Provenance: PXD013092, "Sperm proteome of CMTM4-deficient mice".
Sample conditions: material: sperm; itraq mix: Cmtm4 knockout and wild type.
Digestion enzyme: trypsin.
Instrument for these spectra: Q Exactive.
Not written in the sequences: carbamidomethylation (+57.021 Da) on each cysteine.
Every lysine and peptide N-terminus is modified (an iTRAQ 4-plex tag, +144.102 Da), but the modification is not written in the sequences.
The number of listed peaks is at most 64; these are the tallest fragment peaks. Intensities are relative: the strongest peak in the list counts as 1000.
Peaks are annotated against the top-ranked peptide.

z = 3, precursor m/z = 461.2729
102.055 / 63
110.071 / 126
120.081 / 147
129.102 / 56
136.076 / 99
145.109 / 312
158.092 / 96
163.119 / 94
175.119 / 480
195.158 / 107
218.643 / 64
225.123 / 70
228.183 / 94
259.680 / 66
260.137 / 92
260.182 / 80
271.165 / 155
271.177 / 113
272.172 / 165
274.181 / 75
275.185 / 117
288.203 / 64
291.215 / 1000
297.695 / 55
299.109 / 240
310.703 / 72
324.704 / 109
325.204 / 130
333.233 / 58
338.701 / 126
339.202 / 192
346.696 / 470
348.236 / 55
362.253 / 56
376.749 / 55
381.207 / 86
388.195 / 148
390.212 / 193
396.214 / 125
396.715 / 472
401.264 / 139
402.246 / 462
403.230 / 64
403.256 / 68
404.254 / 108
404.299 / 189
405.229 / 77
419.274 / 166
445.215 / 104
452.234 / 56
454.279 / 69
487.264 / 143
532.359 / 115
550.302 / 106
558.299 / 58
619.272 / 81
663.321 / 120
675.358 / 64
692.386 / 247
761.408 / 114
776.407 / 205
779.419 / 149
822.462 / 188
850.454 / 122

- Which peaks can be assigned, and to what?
  291.215 y1 | 419.274 y2 | 532.359 y3 | 403.230 y6 2+ | 692.386 b4 | 346.696 b4 2+ | 779.419 b5 | 390.212 b5 2+ | 850.454 b6 | 401.264 y2-H2O | 402.246 y2-NH3 | 675.358 b4-NH3 | 761.408 b5-H2O | 381.207 b5-H2O 2+ | 822.462 a6 | 136.076 Y immonium | 145.109 whole tag

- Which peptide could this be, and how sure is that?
  RYLDSALQK (confidence 99%)

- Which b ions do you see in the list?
  b4, b5 and b6.